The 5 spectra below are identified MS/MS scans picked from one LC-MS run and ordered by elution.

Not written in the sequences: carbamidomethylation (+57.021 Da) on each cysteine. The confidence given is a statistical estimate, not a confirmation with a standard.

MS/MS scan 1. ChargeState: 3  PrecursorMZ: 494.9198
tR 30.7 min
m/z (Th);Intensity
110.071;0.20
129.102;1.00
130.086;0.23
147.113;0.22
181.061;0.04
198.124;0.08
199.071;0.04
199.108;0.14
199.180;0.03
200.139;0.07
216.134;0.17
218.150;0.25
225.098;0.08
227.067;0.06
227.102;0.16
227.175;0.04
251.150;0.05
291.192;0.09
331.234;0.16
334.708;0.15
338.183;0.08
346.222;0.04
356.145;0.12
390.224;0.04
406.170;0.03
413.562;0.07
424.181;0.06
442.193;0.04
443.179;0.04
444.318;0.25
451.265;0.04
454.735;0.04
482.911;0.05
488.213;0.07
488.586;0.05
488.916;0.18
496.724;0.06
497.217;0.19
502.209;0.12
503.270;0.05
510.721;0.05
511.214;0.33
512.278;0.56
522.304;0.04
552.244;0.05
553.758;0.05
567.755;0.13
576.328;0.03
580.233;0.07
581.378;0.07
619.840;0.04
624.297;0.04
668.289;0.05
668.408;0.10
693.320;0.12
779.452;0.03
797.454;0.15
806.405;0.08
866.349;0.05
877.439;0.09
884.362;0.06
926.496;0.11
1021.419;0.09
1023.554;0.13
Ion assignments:
110.071,Imm-H
129.102,y1-H2O
130.086,y1-NH3
147.113,y1
198.124,internal SK-H2O
199.108,internal PE-CO
199.180,internal LL-CO
200.139,y2-H2O
216.134,internal SK
218.150,y2
225.098,internal SH
227.067,b2-H2O
227.102,internal PE
227.175,internal LL
251.150,internal HL
291.192,y5²⁺
331.234,y3
334.708,y6²⁺
338.183,internal SHL
356.145,internal PEE
390.224,y7-H2O²⁺
413.562,y11³⁺
442.193,b4-H2O
443.179,b4-NH3
444.318,y4
451.265,internal SHLL
488.916,parent-H2O³⁺
503.270,y9-H2O²⁺
511.214,b9-H2O²⁺
512.278,y9²⁺
567.755,b10-H2O²⁺
576.328,y10²⁺
580.233,internal PEESH
581.378,y5
619.840,y11²⁺
624.297,b11-H2O²⁺
668.289,b6-H2O
668.408,y6
693.320,internal PEESHL
797.454,y7
884.362,b8-H2O
926.496,y8
1021.419,b9-H2O
1023.554,y9
Sequence: EN[Deamidated]SKPEESHLLAK, 0.99

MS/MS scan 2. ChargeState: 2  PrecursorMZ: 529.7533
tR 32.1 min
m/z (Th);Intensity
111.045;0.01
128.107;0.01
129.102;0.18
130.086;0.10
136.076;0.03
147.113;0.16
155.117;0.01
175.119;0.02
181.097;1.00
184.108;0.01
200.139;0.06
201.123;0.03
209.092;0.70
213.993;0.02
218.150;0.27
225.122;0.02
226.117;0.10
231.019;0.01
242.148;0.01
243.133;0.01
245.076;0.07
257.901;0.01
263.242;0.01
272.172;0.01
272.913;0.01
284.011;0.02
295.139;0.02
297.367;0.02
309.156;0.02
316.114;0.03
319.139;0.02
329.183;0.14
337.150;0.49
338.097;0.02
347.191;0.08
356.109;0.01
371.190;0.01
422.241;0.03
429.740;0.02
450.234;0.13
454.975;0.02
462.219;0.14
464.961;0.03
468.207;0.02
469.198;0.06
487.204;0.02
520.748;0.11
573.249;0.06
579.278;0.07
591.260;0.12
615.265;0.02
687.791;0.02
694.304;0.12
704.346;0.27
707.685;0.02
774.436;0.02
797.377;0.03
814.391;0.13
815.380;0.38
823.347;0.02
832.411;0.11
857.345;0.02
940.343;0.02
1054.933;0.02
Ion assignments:
129.102,y1-H2O
130.086,y1-NH3
147.113,y1
200.139,y2-H2O
201.123,y2-NH3
209.092,b2-H2O
218.150,y2
225.122,internal LE-H2O
226.117,internal PQ
242.148,internal QL
243.133,internal LE
245.076,internal ED
316.114,internal DEA
329.183,y3-H2O
337.150,b3-H2O
347.191,y3
371.190,internal QLE
450.234,b4-H2O
462.219,y4
487.204,internal LEDE
520.748,parent-H2O²⁺
573.249,y5-H2O
579.278,b5-H2O
591.260,y5
694.304,b6-H2O
704.346,y6
814.391,y7-H2O
815.380,y7-NH3
823.347,b7-H2O
832.411,y7
Sequence: [Acetyl]-SPQLEDEAK, 0.99

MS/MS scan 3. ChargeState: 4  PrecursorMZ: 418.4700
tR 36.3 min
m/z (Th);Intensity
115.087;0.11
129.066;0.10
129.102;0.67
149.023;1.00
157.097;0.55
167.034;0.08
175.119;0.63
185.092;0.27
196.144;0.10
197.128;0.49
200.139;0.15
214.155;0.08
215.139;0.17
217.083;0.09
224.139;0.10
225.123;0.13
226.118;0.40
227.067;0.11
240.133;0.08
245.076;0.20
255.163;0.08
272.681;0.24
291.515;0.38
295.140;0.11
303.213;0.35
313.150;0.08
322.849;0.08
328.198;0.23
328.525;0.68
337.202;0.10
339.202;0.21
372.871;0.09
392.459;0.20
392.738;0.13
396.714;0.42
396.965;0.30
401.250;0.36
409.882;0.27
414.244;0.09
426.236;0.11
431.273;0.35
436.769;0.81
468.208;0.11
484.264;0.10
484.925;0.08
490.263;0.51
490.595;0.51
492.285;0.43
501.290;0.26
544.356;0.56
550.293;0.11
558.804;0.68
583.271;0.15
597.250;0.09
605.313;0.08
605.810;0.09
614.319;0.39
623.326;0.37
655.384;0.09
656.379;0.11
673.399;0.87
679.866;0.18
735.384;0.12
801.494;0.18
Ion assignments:
157.097,a2
175.119,y1
185.092,b2
200.139,internal AK
217.083,internal ED-CO
226.118,internal PQ
227.067,internal ED-H2O
245.076,internal ED
272.681,y4²⁺
291.515,y7³⁺
295.140,b3-H2O
303.213,y2
313.150,b3
328.198,y5-H2O²⁺
337.202,y5²⁺
339.202,internal PQL
372.871,y9³⁺
392.738,y6-NH3²⁺
396.714,y13⁴⁺
396.965,y13⁴⁺ isotope
401.250,y6²⁺
414.244,y3-NH3
426.236,b4
431.273,y3
436.769,y7²⁺
492.285,y8-H2O²⁺
501.290,y8²⁺
544.356,y4
550.293,y9-NH3²⁺
558.804,y9²⁺
583.271,internal PQLED
614.319,y10-H2O²⁺
623.326,y10²⁺
655.384,y5-H2O
673.399,y5
679.866,y11²⁺
735.384,y12-NH3²⁺
801.494,y6
Sequence: SPQLEDEAKELQKR, 0.90

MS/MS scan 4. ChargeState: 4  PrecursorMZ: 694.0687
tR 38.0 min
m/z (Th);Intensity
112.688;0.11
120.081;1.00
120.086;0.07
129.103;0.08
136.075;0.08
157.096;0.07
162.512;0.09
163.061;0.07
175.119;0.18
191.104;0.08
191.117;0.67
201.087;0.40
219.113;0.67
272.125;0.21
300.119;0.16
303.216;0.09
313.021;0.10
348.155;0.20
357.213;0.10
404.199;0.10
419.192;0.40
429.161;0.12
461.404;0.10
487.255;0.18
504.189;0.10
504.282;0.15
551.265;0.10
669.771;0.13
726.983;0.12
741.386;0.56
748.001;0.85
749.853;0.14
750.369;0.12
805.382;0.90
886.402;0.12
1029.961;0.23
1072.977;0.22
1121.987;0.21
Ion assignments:
120.081,Imm-F
136.075,Imm-Y
175.119,y1
191.117,a2
201.087,internal AE
219.113,b2
272.125,internal AEA
300.119,internal PSD
303.216,y2
348.155,b3
357.213,internal KEV
419.192,b4
429.161,internal PSDE
741.386,y6-CH4SO
748.001,y19³⁺
749.853,y12²⁺
805.382,y6
1072.977,y18²⁺
Sequence: FAEALPSDEEGESYSKEVPEM[Oxidation]EKR, 0.90

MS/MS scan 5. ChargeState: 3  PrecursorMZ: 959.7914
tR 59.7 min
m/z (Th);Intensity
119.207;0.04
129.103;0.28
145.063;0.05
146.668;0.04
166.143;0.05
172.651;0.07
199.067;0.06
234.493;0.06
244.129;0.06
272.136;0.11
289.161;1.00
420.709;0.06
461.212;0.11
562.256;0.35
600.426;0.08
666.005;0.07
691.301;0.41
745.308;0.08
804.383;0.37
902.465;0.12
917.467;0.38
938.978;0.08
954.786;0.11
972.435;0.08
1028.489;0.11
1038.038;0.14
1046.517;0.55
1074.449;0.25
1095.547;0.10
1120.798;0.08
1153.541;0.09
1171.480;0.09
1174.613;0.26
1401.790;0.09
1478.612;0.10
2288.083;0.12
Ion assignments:
244.129,b2
272.136,y2-NH3
289.161,y2
461.212,y4
562.256,y5
691.301,y6
804.383,y7
902.465,y16²⁺
917.467,y8
972.435,b18-NH3²⁺
1028.489,y9-H2O
1038.038,y19²⁺
1046.517,y9
1074.449,b10
1095.547,y20²⁺
1171.480,b11-NH3
1174.613,y10
2288.083,y21-NH3
Sequence: KDAEEDDSLANSSDLLKELLETGDNR, 0.90

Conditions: Sample species: Homo sapiens. Proteolysis: trypsin. Dissociation method: HCD.